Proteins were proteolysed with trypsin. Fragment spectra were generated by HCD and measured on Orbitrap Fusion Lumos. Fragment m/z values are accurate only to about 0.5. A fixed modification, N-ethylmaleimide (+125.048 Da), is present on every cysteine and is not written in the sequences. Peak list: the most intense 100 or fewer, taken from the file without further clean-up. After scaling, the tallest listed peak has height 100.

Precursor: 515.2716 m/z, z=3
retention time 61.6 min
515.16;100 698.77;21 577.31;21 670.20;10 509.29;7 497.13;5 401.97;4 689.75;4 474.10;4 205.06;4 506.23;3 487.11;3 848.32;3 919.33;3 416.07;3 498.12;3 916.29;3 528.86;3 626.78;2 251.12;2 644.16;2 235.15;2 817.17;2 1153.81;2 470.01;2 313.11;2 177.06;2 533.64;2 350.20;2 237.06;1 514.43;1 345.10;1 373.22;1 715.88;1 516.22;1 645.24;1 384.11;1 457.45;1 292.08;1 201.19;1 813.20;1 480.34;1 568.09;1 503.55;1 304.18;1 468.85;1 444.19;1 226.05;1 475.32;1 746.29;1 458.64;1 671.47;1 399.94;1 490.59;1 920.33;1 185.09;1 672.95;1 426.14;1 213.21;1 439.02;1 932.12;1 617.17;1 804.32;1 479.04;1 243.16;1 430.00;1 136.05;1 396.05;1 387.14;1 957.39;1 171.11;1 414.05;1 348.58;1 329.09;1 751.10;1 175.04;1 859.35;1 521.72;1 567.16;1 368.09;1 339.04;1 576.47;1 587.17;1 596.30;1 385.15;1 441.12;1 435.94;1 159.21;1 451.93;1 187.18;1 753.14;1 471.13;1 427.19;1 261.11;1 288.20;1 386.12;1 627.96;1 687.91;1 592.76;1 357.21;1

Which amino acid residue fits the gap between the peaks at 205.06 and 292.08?
That is a gap of 87.02, so it matches serine (S) (residue mass 87.03).

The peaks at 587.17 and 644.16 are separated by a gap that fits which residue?
They sit 56.99 apart, and that matches glycine (G) (residue mass 57.02).

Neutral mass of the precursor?
Neutral mass: 1542.793 Da; formula: (m/z − 1.00728) × 3.

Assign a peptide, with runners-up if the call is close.
FGSVPHAGFGLGLER - 0.99

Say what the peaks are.
175.04 [y1] | 474.10 [y4] | 587.17 [y5] | 644.16 [y6] | 848.32 [y8] | 919.33 [y9] | 528.86 [y10^2+] | 577.31 [y11^2+] | 626.78 [y12^2+] | 670.20 [y13^2+] | 698.77 [y14^2+] | 205.06 [b2] | 292.08 [b3] | 753.14 [b8] | 957.39 [b10] | 689.75 [y14-H2O^2+] | 509.29 [parent-H2O^3+] | 920.33 [y9 M+1]